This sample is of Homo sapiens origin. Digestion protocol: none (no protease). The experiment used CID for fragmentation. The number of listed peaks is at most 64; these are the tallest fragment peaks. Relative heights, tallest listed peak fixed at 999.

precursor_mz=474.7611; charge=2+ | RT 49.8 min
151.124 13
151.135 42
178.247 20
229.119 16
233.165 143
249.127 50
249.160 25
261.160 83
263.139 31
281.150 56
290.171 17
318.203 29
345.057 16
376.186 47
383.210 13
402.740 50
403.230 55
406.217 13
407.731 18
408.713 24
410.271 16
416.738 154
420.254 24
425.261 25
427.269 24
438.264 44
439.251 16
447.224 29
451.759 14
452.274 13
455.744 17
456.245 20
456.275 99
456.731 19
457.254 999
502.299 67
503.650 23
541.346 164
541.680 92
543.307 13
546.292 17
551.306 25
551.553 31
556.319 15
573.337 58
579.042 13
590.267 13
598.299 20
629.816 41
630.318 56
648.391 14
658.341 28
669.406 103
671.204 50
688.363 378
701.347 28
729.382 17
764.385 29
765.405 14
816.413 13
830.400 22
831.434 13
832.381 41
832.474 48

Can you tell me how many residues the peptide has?
It has 8 residues.

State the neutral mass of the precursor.
Applying (m/z − 1.00728) × 2 yields 947.508 Da.

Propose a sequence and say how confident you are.
FLDAVREV
Assignment confidence: secure

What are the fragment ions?
y2-H2O 229.119
a2 233.165
b2 261.160
b3 376.186
y3 403.230
b4 447.224
y4 502.299
b5 546.292
y5 573.337
y6 688.363
b7 831.434